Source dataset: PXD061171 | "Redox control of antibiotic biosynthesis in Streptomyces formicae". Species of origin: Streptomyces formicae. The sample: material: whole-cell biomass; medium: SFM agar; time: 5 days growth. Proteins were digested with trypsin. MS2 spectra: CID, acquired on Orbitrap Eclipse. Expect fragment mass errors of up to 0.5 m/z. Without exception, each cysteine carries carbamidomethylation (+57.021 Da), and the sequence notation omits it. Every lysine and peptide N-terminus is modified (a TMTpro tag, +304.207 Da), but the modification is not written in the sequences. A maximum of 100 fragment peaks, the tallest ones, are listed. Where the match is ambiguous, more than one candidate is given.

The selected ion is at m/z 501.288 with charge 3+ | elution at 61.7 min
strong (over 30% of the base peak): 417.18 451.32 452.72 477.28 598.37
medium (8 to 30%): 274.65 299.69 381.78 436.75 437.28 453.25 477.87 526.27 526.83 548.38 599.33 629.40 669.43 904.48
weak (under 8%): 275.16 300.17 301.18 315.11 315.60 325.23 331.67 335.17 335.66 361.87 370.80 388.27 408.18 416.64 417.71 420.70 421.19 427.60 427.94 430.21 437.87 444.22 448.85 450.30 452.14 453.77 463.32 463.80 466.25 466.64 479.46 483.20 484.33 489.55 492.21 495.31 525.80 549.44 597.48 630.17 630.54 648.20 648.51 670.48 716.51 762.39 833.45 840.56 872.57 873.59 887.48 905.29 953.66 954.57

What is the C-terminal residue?
K, lysine.

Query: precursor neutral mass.
Computed: 1500.842 Da. Method: (m/z − 1.00728) × 3.

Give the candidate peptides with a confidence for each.
1. DEVNAAFK [0.99]

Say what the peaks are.
451.32 -> y1 +K, 598.37 -> y2 +F, 299.69 -> y2^2, 669.43 -> y3 +A, 370.80 -> y4^2 +A, 953.66 -> y6 +VN, 477.28 -> y6^2, 762.39 -> b4, 381.78 -> b4^2, 833.45 -> b5 +A, 417.18 -> b5^2, 904.48 -> b6 +A, 452.72 -> b6^2, 526.27 -> b7^2 +F, 452.14 -> y1 isotope, 599.33 -> y2 isotope, 670.48 -> y3 isotope, 905.29 -> b6 isotope, 954.57 -> y6 isotope

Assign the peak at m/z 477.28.
m/z 477.28 is identified as y6^2, representing the last 6 residues (VNAAFK), charge 2+.

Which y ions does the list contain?
y1, y2, y3, y4 and y6.

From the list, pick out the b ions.
b4, b5, b6 and b7.

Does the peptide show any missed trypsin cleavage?
Missed cleavages: none.